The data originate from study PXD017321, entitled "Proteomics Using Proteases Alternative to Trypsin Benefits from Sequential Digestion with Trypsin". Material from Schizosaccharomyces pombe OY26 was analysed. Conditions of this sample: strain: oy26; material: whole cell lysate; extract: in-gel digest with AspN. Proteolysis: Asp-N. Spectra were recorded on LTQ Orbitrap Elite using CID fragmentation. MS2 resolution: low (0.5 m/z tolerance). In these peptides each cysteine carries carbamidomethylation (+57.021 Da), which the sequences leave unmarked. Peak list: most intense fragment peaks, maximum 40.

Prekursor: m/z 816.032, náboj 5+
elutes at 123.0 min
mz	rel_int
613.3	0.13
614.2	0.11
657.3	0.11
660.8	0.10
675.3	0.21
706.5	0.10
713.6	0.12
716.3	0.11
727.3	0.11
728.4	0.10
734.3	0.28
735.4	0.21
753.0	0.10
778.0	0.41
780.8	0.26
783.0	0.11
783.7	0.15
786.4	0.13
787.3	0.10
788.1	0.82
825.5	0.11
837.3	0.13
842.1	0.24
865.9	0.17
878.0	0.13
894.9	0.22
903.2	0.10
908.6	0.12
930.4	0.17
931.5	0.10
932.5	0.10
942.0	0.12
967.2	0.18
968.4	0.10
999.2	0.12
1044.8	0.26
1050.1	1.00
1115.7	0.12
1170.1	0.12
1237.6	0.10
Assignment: DTFEKIPVPLNNLEKGVSDLLAKIQTNMYETAKAER
Posterior probability: 0.90
Alternatives: nothing close
Modified residues: none | Calculated monoisotopic mass: 4075.1300 Da | Backbone bonds with an ion: 6 of 35 | From protein: Putative proline--tRNA ligase C19C7.06 (prs1, O60155) | Taxon: Schizosaccharomyces pombe | Order taken from the database: D1-I6, P7-V8, P9-L13, E14-K23, I24-M28, Y29-E30, T31-R36
Peak assignments: 778.0 -> y(13)++ | 734.3 -> b(6) | 675.3 -> y(6) | 967.2 -> y(8) | 865.9 -> y(23)+++ | 930.4 -> b(8) | 786.4 -> y(7)-H2O | 657.3 -> y(6)-H2O or y(11)++ | 716.3 -> b(6)-H2O | 931.5 -> b(8) M+1 | 1237.6 -> b(11)-NH3